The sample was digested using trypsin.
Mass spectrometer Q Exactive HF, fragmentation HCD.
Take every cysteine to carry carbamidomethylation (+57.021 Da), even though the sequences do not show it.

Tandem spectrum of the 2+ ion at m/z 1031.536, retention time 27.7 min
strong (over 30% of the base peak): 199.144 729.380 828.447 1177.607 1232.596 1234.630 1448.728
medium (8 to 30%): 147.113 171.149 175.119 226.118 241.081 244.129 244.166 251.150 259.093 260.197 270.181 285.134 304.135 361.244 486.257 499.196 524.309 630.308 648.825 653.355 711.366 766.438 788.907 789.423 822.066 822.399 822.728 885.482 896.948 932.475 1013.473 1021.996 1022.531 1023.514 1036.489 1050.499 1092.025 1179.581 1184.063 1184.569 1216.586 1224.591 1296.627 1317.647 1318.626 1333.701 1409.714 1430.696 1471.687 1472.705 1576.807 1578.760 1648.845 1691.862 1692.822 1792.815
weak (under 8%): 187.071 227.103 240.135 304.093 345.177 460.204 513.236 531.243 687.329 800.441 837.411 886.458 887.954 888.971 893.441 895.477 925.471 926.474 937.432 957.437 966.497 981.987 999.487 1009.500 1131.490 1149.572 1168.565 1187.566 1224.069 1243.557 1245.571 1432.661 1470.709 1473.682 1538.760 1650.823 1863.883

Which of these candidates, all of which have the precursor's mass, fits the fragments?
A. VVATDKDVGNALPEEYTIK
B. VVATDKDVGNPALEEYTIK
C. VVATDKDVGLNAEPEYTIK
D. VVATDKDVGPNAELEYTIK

D, i.e. VVATDKDVGPNAELEYTIK. b and y ions that find a matching peak: 23 for A, 25 for B, 23 for C and 28 for D.

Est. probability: 99%
Annotated peaks:
147.113 y1
171.149 a2
199.144 b2
244.129 int(DK)
260.197 y2
270.181 b3
345.177 int(TDK)
361.244 y3
460.204 int(TDKD)
486.257 b5
524.309 y4
648.825 b13^2
653.355 y5
711.366 b7-H2O
729.380 b7
766.438 y6
788.907 y14^2
828.447 b8
837.411 y15-H2O^2
885.482 b9
887.954 y16-H2O^2
893.441 b17-NH3^2
895.477 y7
896.948 y16^2
932.475 y17^2
966.497 y8
981.987 y18^2
1022.531 parent-H2O^2
1149.572 b12-H2O
1177.607 y10
1234.630 y11
1296.627 b13
1333.701 y12
1409.714 b14
1430.696 y13-H2O
1448.728 y13
1538.760 b15
1576.807 y14
1691.862 y15